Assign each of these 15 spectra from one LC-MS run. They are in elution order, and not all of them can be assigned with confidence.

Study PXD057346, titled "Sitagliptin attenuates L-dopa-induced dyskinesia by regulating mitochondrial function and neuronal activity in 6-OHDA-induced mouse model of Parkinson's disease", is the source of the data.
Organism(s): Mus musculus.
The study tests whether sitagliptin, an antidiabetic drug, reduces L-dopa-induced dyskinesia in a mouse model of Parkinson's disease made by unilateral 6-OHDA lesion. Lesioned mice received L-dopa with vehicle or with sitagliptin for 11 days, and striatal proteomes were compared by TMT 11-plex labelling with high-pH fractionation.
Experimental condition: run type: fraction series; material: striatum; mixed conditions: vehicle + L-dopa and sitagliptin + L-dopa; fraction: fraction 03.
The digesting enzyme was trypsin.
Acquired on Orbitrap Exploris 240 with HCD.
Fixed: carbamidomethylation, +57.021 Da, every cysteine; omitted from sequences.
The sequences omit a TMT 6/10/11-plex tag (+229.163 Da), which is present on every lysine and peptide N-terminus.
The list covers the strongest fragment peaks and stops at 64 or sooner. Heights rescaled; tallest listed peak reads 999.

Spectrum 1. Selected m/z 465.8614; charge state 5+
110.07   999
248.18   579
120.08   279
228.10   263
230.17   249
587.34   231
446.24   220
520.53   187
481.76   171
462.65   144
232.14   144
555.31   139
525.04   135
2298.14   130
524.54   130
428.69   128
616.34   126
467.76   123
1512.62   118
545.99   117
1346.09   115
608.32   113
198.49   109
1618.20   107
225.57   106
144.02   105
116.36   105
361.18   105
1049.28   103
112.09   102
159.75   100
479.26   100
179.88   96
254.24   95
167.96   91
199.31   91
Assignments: -
ID: unidentified
Measured neutral mass: 2324.271 Da

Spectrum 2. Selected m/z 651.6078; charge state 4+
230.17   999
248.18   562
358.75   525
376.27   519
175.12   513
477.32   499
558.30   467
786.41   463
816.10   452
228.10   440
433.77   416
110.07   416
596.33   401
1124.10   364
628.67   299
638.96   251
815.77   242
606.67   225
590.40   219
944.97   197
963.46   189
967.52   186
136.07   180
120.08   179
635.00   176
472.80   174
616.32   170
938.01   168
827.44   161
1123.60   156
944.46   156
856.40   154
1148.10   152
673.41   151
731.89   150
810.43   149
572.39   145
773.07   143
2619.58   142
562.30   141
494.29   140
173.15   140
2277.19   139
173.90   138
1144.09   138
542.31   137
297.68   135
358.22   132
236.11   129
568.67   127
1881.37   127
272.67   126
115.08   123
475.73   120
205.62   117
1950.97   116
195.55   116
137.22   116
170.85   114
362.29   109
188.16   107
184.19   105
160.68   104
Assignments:
- 230.17: intact tag
- 358.75: y4²⁺
- 175.12: y1
- 558.30: b3
- 786.41: b5
- 1124.10: y15²⁺ 13C
- 606.67: y11³⁺
- 944.97: b12²⁺ 13C
- 472.80: y6²⁺
- 1123.60: y15²⁺
- 944.46: b12²⁺
- 562.30: y15⁴⁺
- 358.22: b1
ID: QAELDEEEKEIDAKLR 65%
Measured neutral mass: 2602.402 Da

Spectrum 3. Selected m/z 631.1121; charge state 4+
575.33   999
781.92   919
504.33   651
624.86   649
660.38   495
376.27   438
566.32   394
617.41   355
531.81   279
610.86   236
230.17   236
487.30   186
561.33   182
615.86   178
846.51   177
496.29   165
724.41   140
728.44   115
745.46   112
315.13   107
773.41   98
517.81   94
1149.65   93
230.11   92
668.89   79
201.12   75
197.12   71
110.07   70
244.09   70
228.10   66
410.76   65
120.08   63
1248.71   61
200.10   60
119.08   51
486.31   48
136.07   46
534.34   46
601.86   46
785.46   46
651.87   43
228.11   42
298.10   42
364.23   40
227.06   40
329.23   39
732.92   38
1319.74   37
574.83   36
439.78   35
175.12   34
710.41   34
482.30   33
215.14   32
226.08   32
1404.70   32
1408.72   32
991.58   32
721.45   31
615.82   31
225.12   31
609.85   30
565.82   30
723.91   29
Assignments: -
ID: no confident match
Measured neutral mass: 2520.419 Da

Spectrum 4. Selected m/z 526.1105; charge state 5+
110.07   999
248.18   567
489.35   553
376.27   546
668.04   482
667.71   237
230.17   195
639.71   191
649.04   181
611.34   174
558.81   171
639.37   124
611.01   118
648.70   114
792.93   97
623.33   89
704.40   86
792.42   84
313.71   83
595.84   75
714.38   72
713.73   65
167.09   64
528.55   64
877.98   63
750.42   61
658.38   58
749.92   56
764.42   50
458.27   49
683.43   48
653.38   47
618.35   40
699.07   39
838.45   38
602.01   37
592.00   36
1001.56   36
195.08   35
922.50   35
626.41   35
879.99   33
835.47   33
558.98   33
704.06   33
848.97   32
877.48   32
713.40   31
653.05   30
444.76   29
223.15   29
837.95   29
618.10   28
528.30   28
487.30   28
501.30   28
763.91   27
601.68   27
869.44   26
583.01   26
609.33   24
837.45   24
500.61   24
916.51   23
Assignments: -
ID: no peptide assigned
Measured neutral mass: 2625.516 Da

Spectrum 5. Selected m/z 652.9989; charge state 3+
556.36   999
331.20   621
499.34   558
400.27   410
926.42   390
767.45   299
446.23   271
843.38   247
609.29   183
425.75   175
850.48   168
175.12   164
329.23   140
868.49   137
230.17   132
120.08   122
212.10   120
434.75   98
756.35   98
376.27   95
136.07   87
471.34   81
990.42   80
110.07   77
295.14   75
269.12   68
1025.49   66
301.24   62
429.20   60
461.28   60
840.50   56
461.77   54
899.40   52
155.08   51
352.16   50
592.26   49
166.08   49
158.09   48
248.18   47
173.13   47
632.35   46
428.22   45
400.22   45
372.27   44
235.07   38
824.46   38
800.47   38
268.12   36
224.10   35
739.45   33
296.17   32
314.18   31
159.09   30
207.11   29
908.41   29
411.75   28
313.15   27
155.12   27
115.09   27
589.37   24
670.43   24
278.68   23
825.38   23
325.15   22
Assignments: -
ID: no confident match
Measured neutral mass: 1955.975 Da

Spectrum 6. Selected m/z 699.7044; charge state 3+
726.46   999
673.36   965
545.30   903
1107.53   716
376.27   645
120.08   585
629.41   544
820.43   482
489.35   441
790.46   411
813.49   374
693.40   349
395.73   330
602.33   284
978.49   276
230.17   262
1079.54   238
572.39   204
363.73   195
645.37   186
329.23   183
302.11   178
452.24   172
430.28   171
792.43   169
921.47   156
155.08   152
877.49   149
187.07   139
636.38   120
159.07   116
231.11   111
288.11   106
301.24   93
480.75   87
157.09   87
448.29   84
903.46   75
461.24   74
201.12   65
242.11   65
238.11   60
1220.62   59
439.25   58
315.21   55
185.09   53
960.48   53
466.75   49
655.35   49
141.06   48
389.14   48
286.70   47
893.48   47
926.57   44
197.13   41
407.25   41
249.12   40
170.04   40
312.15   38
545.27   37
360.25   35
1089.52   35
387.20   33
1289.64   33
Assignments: -
ID: unassigned
Measured neutral mass: 2096.091 Da

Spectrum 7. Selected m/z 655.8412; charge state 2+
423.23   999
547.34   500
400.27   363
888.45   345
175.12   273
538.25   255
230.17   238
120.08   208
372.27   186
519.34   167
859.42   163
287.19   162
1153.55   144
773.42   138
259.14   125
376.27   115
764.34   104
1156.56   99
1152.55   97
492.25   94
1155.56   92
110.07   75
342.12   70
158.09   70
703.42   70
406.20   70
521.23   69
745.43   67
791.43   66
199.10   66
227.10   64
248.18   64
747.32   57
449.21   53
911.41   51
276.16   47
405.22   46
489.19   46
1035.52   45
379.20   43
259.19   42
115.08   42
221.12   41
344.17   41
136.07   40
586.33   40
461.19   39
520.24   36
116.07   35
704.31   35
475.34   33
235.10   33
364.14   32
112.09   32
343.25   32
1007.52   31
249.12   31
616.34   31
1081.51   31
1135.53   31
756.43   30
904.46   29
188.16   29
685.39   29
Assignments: -
ID: no confident match
Measured neutral mass: 1309.668 Da

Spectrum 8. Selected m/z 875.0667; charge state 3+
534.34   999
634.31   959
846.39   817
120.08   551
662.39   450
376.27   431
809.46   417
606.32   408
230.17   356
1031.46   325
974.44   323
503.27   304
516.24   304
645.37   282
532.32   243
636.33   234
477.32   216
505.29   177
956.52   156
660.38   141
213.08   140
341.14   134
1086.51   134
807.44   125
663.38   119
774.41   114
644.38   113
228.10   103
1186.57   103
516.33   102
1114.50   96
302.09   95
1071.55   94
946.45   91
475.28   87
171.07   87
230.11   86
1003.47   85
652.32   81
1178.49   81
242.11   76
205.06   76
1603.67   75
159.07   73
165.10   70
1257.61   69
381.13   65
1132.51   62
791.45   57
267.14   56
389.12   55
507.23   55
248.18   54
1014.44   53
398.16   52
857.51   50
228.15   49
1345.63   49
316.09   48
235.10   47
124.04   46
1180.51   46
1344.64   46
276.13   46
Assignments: -
ID: no confident match
Measured neutral mass: 2622.178 Da

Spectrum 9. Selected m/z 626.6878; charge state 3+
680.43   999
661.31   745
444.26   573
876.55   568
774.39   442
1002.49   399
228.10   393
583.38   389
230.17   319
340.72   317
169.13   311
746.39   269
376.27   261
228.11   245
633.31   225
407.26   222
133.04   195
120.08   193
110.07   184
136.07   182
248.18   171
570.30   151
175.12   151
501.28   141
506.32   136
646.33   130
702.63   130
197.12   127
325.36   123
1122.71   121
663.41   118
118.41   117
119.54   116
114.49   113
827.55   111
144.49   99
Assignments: -
ID: unidentified
Measured neutral mass: 1877.042 Da

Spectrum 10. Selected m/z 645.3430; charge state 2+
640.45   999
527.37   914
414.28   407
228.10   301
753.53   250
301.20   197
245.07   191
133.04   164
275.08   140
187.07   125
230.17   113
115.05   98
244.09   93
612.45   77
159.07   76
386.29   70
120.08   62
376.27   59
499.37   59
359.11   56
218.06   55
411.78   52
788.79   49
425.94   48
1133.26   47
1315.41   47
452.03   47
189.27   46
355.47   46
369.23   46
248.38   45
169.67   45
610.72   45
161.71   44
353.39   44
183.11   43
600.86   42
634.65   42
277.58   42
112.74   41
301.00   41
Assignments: -
ID: no reliable match
Measured neutral mass: 1288.671 Da

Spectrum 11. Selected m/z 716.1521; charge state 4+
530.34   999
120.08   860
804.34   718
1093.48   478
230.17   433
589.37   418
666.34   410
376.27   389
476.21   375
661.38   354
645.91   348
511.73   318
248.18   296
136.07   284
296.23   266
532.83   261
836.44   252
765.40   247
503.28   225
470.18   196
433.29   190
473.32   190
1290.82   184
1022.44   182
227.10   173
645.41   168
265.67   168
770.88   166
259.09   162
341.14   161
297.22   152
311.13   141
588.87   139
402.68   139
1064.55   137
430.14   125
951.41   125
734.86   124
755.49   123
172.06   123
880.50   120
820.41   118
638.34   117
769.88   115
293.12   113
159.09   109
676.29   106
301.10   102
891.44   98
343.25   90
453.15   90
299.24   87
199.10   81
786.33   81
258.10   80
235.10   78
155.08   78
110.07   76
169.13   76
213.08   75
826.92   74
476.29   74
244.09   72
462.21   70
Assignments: -
ID: no confident match
Measured neutral mass: 2860.579 Da

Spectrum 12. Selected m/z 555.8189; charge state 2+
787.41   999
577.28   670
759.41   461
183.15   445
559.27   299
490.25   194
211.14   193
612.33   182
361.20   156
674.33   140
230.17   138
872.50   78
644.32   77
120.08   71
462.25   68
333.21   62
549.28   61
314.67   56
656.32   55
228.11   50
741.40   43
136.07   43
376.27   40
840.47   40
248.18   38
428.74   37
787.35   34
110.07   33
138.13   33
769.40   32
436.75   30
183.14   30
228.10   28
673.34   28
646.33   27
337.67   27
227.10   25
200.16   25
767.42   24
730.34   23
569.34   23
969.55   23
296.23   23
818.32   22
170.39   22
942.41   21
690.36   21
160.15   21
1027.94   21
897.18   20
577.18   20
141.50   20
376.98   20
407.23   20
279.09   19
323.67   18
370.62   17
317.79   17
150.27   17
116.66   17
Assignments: -
ID: unassigned
Measured neutral mass: 1109.623 Da

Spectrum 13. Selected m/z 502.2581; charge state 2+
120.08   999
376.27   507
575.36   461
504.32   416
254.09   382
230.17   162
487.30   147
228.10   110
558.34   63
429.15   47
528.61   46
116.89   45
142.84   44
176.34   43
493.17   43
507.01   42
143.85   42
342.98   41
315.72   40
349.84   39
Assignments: -
ID: unidentified
Measured neutral mass: 1002.502 Da

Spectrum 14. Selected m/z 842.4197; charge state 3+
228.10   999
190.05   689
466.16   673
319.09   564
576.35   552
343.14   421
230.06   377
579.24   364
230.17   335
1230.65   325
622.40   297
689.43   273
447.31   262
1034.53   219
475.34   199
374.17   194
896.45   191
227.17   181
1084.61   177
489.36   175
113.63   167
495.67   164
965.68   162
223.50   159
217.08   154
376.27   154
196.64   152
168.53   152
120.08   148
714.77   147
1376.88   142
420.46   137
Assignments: -
ID: no peptide assigned
Measured neutral mass: 2524.237 Da

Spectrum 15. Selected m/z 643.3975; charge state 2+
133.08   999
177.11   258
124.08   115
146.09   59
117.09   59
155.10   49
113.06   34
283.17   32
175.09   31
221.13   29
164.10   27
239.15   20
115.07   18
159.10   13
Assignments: -
ID: no reliable match
Measured neutral mass: 1284.780 Da